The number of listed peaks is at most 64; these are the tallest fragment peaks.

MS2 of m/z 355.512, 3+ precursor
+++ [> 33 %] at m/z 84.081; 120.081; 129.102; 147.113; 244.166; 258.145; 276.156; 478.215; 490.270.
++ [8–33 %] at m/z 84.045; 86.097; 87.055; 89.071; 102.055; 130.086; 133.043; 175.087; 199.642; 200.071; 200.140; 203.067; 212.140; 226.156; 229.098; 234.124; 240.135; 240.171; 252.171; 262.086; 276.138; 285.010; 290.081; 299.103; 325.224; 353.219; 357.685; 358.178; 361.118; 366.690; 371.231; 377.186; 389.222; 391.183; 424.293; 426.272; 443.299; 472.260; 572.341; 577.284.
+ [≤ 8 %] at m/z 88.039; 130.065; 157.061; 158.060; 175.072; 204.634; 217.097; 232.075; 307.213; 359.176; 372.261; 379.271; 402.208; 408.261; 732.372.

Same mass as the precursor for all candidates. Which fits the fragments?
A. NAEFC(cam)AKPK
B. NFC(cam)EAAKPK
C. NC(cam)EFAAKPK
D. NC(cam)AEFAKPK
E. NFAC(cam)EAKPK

NFAC(cam)EAKPK, labeled E.

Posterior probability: 99%
Ions assigned:
- 84.045: Imm-E-18
- 84.081: Imm-K-17
- 87.055: a(1)
- 102.055: Imm-E
- 120.081: Imm-F
- 129.102: y(1)-18
- 130.086: y(1)-17
- 133.043: Imm-C(cam)
- 147.113: y(1)
- 226.156: y(2)-18
- 234.124: a(2)
- 244.166: y(2)
- 357.685: y(6)-18(2+)
- 358.178: y(6)-17(2+)
- 361.118: internal AC(cam)E
- 366.690: y(6)(2+)
- 372.261: y(3)
- 402.208: y(7)(2+)
- 426.272: y(4)-17
- 443.299: y(4)
- 572.341: y(5)
- 732.372: y(6)